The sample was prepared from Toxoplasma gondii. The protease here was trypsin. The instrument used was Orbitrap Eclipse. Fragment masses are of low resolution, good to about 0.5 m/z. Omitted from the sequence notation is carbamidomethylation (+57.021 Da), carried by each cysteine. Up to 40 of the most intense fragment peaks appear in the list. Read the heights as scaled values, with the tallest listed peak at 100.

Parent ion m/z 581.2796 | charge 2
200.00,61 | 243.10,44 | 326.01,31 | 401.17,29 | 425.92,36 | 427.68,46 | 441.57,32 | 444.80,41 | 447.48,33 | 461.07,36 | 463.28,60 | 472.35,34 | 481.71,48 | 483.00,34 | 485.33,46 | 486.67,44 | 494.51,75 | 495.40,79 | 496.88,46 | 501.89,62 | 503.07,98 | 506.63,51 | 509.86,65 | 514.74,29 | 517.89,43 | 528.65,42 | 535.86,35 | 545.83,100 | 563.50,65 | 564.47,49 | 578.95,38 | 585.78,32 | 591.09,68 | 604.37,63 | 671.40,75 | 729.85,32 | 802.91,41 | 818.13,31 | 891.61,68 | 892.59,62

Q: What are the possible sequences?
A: AAGASAETPGSSR
Confidence: probable, 95%
Alternative assignments: none close

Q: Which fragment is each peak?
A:
b3	200.00
a6	401.17
y10^2	481.71
y5	503.07
y12^2	545.83
y6	604.37
y9	891.61

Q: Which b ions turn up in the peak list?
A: b3.

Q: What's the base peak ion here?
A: m/z 545.83 is labelled y12^2, which refers to the last 12 residues (AGASAETPGSSR), charge 2+.

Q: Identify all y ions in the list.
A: y5, y6, y9, y10 and y12.